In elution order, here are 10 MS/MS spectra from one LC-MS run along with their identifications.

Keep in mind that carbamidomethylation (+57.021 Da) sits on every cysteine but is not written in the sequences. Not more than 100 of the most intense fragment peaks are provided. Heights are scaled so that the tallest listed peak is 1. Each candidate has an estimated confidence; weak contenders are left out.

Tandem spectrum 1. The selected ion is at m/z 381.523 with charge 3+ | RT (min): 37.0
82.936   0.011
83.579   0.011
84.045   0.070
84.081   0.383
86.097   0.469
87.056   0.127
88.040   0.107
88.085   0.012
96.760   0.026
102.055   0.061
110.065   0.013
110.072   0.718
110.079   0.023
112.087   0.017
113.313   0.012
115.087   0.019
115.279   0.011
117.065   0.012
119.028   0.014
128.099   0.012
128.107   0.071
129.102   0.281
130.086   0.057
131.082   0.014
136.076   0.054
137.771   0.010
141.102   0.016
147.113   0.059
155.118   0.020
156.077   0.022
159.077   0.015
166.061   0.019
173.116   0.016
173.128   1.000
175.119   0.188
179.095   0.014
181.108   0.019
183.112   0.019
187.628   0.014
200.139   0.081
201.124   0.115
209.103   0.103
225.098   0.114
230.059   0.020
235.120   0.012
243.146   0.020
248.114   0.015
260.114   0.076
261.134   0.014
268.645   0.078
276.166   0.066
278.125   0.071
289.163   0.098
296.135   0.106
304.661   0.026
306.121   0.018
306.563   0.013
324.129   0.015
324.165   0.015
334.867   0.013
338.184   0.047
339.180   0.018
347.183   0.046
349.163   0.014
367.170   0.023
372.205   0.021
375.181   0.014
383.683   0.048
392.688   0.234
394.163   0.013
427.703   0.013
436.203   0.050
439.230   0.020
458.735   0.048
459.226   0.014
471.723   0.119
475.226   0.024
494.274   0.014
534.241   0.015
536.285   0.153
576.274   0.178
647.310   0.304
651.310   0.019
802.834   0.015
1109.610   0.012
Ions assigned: 175.119 y1 +R | 289.163 y2 +N | 475.226 y4 +GE | 576.274 y5 +T | 647.310 y6 +A | 392.688 y7^2 +H | 436.203 y8^2 +S | 471.723 y9^2 +A | 201.124 b2 +SL | 427.703 b9^2 | 383.683 y7-18^2 | 183.112 b2-18 | 173.128 a2 | 131.082 int(AS-28) | 159.077 int(AS) | 181.108 int(HA-28) | 209.103 int(HA) | 225.098 int(SH) | 278.125 int(ASH-18) | 296.135 int(ASH) | 367.170 int(ASHA) | 84.045 E-18 immonium | 86.097 L/I immonium | 87.056 N immonium | 102.055 E immonium | 110.072 H immonium | 112.087 R-17 immonium
Likeliest peptide: SLASHATGENR (prob. 99%)
Modified residues: none
Monoisotopic mass: 1141.5476 Da
Bond coverage: 8 of 10
Order not shown by the fragments: S1-L2, G8-E9

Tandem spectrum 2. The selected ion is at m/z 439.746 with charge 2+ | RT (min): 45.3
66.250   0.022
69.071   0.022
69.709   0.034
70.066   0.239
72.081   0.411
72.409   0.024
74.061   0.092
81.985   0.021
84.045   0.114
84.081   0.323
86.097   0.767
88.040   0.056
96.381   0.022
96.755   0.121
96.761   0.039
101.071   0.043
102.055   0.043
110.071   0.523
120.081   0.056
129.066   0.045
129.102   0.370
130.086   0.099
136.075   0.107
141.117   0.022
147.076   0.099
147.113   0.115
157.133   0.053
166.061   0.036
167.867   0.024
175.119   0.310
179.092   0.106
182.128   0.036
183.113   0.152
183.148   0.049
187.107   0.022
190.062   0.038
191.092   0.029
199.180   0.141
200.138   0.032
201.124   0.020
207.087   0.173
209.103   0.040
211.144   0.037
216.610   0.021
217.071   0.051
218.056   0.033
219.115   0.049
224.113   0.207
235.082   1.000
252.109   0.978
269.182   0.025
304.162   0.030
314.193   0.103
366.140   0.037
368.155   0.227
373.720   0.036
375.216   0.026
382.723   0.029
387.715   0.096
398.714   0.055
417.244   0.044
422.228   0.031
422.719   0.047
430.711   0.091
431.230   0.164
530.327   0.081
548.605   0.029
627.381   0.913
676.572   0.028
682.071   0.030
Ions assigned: 175.119 y1 +R | 304.162 y2 +E | 417.244 y3 +L | 530.327 y4 +I | 627.381 y5 +P | 314.193 y5^2 | 382.723 y6^2 +H | 252.109 b2 +NH | 373.720 y6-18^2 | 235.082 b2-17 | 224.113 a2 | 431.230 prec-17^2 | 183.148 int(PI-28) | 211.144 int(PI) | 70.066 P immonium | 84.045 E-18 immonium | 86.097 L/I immonium | 102.055 E immonium | 110.071 H immonium
Likeliest peptide: NHPILER (prob. 99%)
Modified residues: none
Monoisotopic mass: 877.4770 Da
Bond coverage: 6 of 6
Order not shown by the fragments: none

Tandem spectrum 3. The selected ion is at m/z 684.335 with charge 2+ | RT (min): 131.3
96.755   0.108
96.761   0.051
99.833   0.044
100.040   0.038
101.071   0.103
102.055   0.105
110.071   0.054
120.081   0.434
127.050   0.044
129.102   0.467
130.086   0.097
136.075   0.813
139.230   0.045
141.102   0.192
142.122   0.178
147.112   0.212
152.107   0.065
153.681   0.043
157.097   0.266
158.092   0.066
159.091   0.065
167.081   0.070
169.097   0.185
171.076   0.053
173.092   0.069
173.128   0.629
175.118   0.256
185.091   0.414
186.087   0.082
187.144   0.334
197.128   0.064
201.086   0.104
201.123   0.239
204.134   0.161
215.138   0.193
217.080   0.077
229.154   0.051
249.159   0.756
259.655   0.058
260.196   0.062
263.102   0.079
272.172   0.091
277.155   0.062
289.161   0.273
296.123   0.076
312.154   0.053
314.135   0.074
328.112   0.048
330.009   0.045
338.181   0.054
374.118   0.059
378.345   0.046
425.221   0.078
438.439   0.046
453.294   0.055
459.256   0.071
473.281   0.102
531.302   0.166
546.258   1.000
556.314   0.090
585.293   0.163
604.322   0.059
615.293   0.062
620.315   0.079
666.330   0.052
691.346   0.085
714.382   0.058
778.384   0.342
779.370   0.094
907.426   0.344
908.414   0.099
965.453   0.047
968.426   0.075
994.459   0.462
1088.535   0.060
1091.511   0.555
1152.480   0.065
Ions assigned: 175.118 y1 +R | 272.172 y2 +P | 604.322 y5 +FNA | 691.346 y6 +S | 778.384 y7 +S | 907.426 y8 +E | 994.459 y9 +S | 1091.511 y10 +P | 546.258 y10^2 | 277.155 b2 +LY | 158.092 y1-17 | 249.159 a2 | 141.102 int(AP-28) | 157.097 int(PS-28) | 167.081 int(PS-18) | 169.097 int(AP) | 185.091 int(PS) | 186.087 int(NA) | 217.080 int(SE) | 296.123 int(PSE-18) | 314.135 int(PSE) | 102.055 E immonium | 120.081 F immonium | 136.075 Y immonium
Likeliest peptide: LYPSESSFNAPR (prob. 99%)
Modified residues: none
Monoisotopic mass: 1366.6517 Da
Bond coverage: 8 of 11
Order not shown by the fragments: L1-Y2, F8-A10

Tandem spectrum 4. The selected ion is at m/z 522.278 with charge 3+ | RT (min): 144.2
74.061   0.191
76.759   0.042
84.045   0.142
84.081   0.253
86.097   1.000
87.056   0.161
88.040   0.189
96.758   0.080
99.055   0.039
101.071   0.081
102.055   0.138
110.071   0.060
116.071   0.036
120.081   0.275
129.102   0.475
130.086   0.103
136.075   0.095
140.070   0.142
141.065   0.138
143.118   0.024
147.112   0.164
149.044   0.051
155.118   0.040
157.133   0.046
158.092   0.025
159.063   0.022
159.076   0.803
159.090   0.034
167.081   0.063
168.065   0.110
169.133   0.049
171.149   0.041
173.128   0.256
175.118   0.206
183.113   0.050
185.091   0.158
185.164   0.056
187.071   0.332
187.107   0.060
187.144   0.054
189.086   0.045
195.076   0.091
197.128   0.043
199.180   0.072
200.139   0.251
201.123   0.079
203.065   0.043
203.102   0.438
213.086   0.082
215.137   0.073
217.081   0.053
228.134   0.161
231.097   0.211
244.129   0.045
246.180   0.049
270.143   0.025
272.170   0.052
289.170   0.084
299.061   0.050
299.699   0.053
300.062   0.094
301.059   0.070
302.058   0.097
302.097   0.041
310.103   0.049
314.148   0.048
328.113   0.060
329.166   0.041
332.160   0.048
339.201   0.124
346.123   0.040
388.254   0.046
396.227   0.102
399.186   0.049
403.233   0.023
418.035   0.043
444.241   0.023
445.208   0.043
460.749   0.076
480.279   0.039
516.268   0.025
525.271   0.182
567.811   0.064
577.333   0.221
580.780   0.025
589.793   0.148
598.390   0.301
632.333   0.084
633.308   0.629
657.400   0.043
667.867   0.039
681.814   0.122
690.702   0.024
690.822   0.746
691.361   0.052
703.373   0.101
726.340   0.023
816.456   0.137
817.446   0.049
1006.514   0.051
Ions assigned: 147.112 y1 +K | 74.061 y1^2 | 246.180 y2 +V | 197.128 y3^2 +F | 480.279 y4 +S | 577.333 y5 +P | 289.170 y5^2 | 1006.514 y9 | 567.811 y10^2 +K | 667.867 y12^2 +SI | 231.097 b2 +TE | 129.102 y1-18 | 130.086 y1-17 | 213.086 b2-18 | 203.102 a2 | 314.148 int(PSF-18) | 332.160 int(PSF) | 444.241 int(SIKD) | 84.045 E-18 immonium | 84.081 K-17 immonium | 86.097 L/I immonium | 87.056 N immonium | 88.040 D immonium | 102.055 E immonium | 120.081 F immonium
Likeliest peptide: TESIKDSLNPSFVK (prob. 99%)
Modified residues: none
Monoisotopic mass: 1563.8144 Da
Bond coverage: 8 of 13
Order not shown by the fragments: T1-E2, S3-I4, D6-N9

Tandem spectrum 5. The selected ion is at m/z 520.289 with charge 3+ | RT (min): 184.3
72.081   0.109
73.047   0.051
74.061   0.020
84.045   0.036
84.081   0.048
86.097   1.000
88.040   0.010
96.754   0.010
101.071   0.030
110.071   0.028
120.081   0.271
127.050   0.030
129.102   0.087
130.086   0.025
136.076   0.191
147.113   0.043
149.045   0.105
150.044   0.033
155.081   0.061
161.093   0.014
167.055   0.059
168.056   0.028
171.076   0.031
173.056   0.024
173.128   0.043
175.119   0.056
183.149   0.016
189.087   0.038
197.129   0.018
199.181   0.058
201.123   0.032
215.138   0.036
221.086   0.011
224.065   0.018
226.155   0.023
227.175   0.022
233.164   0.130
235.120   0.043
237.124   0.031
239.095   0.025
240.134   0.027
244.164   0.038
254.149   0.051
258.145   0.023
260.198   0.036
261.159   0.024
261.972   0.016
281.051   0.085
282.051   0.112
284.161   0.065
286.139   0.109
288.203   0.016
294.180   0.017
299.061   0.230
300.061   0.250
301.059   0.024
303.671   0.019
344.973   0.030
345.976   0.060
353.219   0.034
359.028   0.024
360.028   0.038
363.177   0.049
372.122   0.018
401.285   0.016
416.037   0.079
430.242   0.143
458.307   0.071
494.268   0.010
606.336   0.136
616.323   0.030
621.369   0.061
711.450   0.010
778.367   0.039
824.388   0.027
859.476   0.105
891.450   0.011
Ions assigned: 147.113 y1 +K | 74.061 y1^2 | 244.164 y2 +P | 606.336 y5 +PHQ | 303.671 y5^2 | 859.476 y8 +PGV | 430.242 y8^2 | 173.056 b2 +GD | 286.139 b3 +L | 129.102 y1-18 | 130.086 y1-17 | 226.155 y2-18 | 258.145 a3 | 254.149 int(PGV) | 363.177 int(PHQ) | 616.323 int(PGVPHQ) | 72.081 V immonium | 84.045 Q-17 immonium | 84.081 K-17 immonium | 86.097 L/I immonium | 88.040 D immonium | 101.071 Q immonium | 110.071 H immonium
Likeliest peptide: GDLITSLPGVPHQPK (prob. 90%)
Modified residues: none
Monoisotopic mass: 1557.8515 Da
Bond coverage: 6 of 14
Order not shown by the fragments: G1-D2, I4-L7, P8-V10, P11-Q13

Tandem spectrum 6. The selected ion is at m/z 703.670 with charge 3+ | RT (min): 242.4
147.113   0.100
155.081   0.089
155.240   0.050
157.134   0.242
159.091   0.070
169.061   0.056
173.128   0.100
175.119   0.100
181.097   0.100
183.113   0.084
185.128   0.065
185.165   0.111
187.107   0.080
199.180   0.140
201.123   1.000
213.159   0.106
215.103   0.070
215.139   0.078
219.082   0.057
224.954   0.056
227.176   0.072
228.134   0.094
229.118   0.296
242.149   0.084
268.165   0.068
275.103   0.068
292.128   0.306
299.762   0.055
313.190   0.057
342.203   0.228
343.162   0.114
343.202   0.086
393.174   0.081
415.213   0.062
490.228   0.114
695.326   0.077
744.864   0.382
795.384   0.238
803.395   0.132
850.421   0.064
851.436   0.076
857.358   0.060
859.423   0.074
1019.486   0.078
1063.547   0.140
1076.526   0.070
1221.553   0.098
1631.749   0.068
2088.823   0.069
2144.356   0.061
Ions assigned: 147.113 y1 +K | 415.213 y3 +HM | 1019.486 y8 | 1221.553 y10 +SD | 744.864 y13^2 +PGI | 795.384 y14^2 +T | 859.423 y15^2 +Q | 229.118 b2 +DI | 201.123 a2 | 268.165 int(PGI) | 393.174 int(YQT) | 490.228 int(YQTP)
Likeliest peptide: DIYQTPGISDTINFEHMK (prob. 90%)
Modified residues: none
Monoisotopic mass: 2107.9885 Da
Bond coverage: 8 of 17
Order not shown by the fragments: D1-I2, P6-I8, S9-D10, T11-E15, H16-M17

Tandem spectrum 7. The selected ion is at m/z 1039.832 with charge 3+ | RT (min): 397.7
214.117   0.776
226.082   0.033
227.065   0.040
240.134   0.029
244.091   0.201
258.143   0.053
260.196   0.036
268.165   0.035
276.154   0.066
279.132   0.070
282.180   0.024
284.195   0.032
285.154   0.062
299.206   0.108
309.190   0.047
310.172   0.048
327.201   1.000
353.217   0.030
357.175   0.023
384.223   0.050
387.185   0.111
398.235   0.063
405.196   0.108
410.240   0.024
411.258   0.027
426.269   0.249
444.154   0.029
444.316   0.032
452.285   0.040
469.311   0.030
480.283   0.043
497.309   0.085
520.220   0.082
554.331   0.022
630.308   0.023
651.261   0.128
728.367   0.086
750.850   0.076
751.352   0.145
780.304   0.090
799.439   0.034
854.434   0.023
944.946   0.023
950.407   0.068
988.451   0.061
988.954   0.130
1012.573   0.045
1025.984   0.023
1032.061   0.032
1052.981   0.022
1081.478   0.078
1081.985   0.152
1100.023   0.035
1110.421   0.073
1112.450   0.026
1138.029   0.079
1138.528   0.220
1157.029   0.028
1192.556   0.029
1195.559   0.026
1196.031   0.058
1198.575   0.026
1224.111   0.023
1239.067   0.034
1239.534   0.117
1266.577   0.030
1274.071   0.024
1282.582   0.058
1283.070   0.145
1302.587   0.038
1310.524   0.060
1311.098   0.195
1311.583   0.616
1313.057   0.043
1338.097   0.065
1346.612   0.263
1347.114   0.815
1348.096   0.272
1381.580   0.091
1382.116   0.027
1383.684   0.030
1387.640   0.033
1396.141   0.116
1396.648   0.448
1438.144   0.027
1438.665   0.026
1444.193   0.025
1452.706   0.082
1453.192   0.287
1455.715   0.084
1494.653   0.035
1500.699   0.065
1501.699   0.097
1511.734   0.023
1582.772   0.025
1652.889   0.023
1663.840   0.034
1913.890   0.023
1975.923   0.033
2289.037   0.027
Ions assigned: 276.154 y2 +EK | 405.196 y3 +E | 520.220 y4 +D | 651.261 y5 +M | 780.304 y6 +E | 950.407 y8 +GL | 1310.524 y11 +AEC | 1381.580 y12 +A | 1494.653 y13 +L | 1975.923 y17 | 988.451 y17^2 | 1052.981 y18^2 +E | 1081.478 y19^2 +G | 1138.029 y20^2 +I | 1195.559 y21^2 +D | 1239.067 y22^2 +S | 1282.582 y23^2 +S | 1311.098 y24^2 +G | 1346.612 y25^2 +A | 1396.141 y26^2 +V | 1452.706 y27^2 +L | 214.117 b2 +NV | 327.201 b3 +L | 426.269 b4 +V | 497.309 b5 +A | 554.331 b6 +G | 258.143 y2-18 | 387.185 y3-18 | 1274.071 y23-17^2 | 1302.587 y24-17^2 | 1338.097 y25-17^2 | 1387.640 y26-17^2 | 1444.193 y27-17^2 | 309.190 b3-18 | 310.172 b3-17 | 480.283 b5-17 | 299.206 a3 | 469.311 a5 | 284.195 int(LVA) | 988.954 y17^2+i | 1081.985 y19^2+i | 1347.114 y25^2+i
Likeliest peptide: NVLVAGSSDIGEPIRDLAAECGLEMDEEK (prob. 99%)
Modified residues: only the fixed ones
Monoisotopic mass: 3116.4642 Da
Bond coverage: 20 of 28
Order not shown by the fragments: N1-V2, P13-D16, A19-C21, G22-L23, E28-K29

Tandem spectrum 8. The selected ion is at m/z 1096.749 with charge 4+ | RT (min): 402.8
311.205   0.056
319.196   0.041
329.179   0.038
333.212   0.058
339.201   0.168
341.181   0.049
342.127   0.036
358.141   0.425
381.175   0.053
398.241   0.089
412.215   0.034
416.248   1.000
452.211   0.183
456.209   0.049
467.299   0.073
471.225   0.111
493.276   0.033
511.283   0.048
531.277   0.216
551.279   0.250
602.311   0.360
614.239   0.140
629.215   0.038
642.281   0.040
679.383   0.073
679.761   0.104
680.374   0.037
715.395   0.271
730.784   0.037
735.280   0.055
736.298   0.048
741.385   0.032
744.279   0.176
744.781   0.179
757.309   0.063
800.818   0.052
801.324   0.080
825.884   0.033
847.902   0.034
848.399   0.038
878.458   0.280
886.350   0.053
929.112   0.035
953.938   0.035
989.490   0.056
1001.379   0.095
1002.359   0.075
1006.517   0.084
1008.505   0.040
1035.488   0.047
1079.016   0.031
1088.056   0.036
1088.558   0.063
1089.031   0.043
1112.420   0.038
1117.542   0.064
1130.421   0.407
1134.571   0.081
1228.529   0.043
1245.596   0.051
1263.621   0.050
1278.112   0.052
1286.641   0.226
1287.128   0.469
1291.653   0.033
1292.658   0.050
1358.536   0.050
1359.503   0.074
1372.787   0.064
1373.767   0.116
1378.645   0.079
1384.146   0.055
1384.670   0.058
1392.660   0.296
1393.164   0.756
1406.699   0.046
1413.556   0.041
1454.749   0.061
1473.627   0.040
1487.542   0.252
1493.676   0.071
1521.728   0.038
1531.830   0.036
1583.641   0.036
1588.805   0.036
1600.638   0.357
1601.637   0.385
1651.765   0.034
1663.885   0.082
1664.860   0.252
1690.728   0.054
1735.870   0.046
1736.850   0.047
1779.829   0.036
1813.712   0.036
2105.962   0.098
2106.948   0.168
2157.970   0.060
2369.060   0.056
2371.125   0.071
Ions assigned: 319.196 y3 +TAK | 416.248 y4 +P | 531.277 y5 +D | 602.311 y6 +A | 715.395 y7 +I | 878.458 y8 +Y | 1006.517 y9 +Q | 1134.571 y10 +Q | 1263.621 y11 +E | 1378.645 y12 +D | 1493.676 y13 +D | 2105.962 y18 | 1117.542 y19^2 +K | 1286.641 y23^2 | 1392.660 y25^2 +PD | 341.181 b3 +KPD | 456.209 b4 +D | 642.281 b5 +W | 757.309 b6 +D | 886.350 b7 +E | 1001.379 b8 +D | 1130.421 b9 +E | 614.239 b10^2 +P | 1358.536 b11 +M | 679.761 b11^2 | 1487.542 b12 +E | 744.279 b12^2 | 1600.638 b13 +I | 800.818 b13^2 | 398.241 y4-18 | 989.490 y9-17 | 1245.596 y11-18 | 1278.112 y23-17^2 | 1384.146 y25-17^2 | 1112.420 b9-18 | 735.280 b12-18^2 | 339.201 int(PAAV) | 342.127 int(DEP) | 358.141 int(EPM) | 381.175 int(PDPA) | 452.211 int(PDPAA) | 471.225 int(PMEI) | 551.279 int(PDPAAV) | 629.215 int(PDDWD) | 744.781 b12^2+i | 801.324 b13^2+i | 1393.164 y25^2+i | 1601.637 b13+i | 2106.948 y18+i
Likeliest peptide: KPDDWDEDEPMEIPDPAAVKPESWLDDEQQYIADPTAK (prob. 99%)
Modified residues: none
Monoisotopic mass: 4382.9689 Da
Bond coverage: 25 of 37
Order not shown by the fragments: K1-D3, P14-D15, P16-V19, P21-L25, T36-K38

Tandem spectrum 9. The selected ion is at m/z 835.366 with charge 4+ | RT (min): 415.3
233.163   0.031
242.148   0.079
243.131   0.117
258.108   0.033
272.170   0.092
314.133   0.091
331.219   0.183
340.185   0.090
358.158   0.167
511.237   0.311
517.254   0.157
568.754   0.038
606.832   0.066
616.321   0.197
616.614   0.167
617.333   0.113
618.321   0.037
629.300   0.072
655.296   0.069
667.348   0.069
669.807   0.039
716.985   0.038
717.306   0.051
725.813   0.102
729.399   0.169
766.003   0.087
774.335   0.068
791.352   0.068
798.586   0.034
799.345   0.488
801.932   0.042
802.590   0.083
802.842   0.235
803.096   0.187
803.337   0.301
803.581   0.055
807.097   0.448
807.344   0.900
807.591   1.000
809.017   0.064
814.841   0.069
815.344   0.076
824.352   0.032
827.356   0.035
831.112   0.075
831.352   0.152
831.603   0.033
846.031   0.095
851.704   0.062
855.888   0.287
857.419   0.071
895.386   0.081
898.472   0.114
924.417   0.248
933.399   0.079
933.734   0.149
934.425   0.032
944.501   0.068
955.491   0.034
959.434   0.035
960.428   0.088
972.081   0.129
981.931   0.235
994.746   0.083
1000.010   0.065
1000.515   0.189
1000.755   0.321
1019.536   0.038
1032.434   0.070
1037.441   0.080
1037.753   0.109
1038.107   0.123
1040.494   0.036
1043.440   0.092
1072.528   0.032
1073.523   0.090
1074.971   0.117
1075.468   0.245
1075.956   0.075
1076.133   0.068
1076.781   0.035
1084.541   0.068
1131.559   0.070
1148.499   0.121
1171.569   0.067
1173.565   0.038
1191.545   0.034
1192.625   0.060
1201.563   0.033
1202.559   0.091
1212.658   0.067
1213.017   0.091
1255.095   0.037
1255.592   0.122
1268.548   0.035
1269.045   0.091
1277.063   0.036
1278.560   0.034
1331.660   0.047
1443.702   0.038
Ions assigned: 331.219 y2 +RR | 511.237 y8^2 | 568.754 y9^2 +D | 725.813 y12^2 +NAE | 799.345 y13^2 +F | 855.888 y14^2 +L | 924.417 y15^2 +H | 616.614 y15^3 | 981.931 y16^2 +D | 1074.971 y17^2 +W | 716.985 y17^3 | 1148.499 y18^2 +F | 766.003 y18^3 | 1213.017 y19^2 +E | 809.017 y19^3 | 1277.063 y20^2 +Q | 851.704 y20^3 | 895.386 y21^3 +M | 933.399 y22^3 +N | 807.097 y26^4 | 340.185 b3 +LPE | 655.296 b6 +SNN | 1043.440 b9 +MQE | 814.841 b13^2 | 774.335 y6-17 | 717.306 y12-17^2 | 1268.548 y20-17^2 | 831.112 prec-17^4 | 314.133 int(PES) | 807.344 y26^4+i | 807.591 y26^4+2i | 815.344 b13^2+i | 933.734 y22^3+i | 1075.468 y17^2+i | 1269.045 y20-17^2+i
Likeliest peptide: LPESNNMQEFWDHLFNAEDMVTEDDRR (prob. 99%)
Modified residues: none
Monoisotopic mass: 3337.4404 Da
Bond coverage: 16 of 26
Order not shown by the fragments: P2-E3, S4-N5, N16-E18, M20-D25

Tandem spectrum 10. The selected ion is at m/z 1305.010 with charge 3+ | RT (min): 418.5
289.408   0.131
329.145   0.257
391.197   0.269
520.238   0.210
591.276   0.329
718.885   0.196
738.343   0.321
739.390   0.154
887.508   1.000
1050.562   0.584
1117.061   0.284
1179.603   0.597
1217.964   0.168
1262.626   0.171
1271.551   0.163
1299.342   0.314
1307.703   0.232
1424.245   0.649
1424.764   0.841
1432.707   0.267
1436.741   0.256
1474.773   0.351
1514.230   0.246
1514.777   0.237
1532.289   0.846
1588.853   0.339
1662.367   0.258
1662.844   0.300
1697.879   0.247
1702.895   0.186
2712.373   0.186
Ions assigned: 887.508 y8 | 1050.562 y9 +Y | 1179.603 y10 +E | 1307.703 y11 +K | 1436.741 y12 +E | 718.885 y12^2 | 391.197 b3 +YVQ | 520.238 b4 +E | 591.276 b5 +A | 738.343 b6 +F | 1117.061 b20^2 | 1662.844 y14-18 | 1299.342 prec-17^3 | 329.145 int(QEA)
Likeliest peptide: YVQEAFIDTPVKVNVISDVDMIEKEYPLFAAVNR (prob. 90%)
Modified residues: none
Monoisotopic mass: 3912.0019 Da
Bond coverage: 10 of 33
Order not shown by the fragments: Y1-Q3, I7-D20, M21-I22, P27-R34

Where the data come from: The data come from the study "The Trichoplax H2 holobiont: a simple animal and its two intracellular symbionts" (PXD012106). Source organism: Trichoplax sp. H2. FASP digestion of pooled Trichoplax (10 or 30 animals), 0.8-3 ug peptide, nanoLC 75 cm C18 column with 460 min gradient, Q Exactive Plus. Recorded for this sample: material: whole animals. Cleavage enzyme: trypsin. Fragment ions were generated by HCD.